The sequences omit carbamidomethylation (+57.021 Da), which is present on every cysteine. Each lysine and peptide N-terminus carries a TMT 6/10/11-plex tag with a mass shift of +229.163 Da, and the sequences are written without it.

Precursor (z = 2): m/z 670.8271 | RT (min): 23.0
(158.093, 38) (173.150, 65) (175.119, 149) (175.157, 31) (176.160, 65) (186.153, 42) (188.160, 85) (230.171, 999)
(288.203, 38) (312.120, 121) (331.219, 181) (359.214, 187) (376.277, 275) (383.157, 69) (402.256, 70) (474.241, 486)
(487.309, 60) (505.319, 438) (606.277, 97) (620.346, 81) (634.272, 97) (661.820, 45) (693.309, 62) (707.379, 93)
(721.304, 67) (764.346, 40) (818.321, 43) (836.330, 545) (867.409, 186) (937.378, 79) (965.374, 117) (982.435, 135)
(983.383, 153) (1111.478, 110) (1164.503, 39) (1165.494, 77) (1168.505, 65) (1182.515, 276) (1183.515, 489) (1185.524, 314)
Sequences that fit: {"EDCSDEK": "high, 99%"}
Precursor mass error: +4.8 ppm; Intensity explained: 65%; Source protein: Protein-arginine deiminase type-2 (Padi2, Q08642); Protein positions: 173-179; Protein's organism: Mus musculus; Measured neutral mass: 1339.640 Da
Annotation:
(158.093, 38)[n/a] (173.150, 65)[n/a] (175.119, 149)[n/a] (175.157, 31)[n/a] (176.160, 65)[n/a] (186.153, 42)[n/a] (188.160, 85)[n/a] (230.171, 999)[tag ion]
(288.203, 38)[n/a] (312.120, 121)[n/a] (331.219, 181)[a1] (359.214, 187)[b1] (376.277, 275)[y1] (383.157, 69)[n/a] (402.256, 70)[n/a] (474.241, 486)[b2]
(487.309, 60)[y2-H2O] (505.319, 438)[y2] (606.277, 97)[a3] (620.346, 81)[y3] (634.272, 97)[b3] (661.820, 45)[prec-H2O++] (693.309, 62)[a4] (707.379, 93)[y4]
(721.304, 67)[b4] (764.346, 40)[n/a] (818.321, 43)[b5-H2O] (836.330, 545)[b5] (867.409, 186)[y5] (937.378, 79)[a6] (965.374, 117)[b6] (982.435, 135)[y6]
(983.383, 153)[n/a] (1111.478, 110)[n/a] (1164.503, 39)[n/a] (1165.494, 77)[n/a] (1168.505, 65)[n/a] (1182.515, 276)[n/a] (1183.515, 489)[n/a] (1185.524, 314)[n/a]

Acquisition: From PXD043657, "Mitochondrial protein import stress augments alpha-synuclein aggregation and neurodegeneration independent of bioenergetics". The specimen is from Mus musculus. Digestion enzyme: trypsin. Instrument: Orbitrap Fusion Lumos.